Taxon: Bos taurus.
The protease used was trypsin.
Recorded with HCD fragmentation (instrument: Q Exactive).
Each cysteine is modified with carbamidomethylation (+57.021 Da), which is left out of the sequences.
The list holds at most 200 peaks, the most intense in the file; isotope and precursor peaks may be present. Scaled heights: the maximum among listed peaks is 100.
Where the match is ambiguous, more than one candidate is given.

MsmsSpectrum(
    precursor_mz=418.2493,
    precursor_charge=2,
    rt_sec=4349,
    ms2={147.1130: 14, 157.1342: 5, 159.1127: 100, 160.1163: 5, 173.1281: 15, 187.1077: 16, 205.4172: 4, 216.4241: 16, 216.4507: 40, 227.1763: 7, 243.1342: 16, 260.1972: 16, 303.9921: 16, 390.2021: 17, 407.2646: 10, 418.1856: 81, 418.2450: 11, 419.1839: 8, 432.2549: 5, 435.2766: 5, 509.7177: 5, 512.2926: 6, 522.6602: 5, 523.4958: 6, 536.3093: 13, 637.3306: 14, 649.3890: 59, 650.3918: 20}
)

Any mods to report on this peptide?
None.

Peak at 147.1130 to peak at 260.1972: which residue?
Difference 113.0842, in line with leucine or isoleucine (L/I) (residue mass 113.0841).

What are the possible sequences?
SVLEFIK [secure]

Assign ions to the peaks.
y1	147.1130
a2	159.1127
a2 M+1	160.1163
b2	187.1077
internal-LE	243.1342
y2	260.1972
internal-LEF	390.2021
y3	407.2646
y4	536.3093
y5	649.3890
y5 M+1	650.3918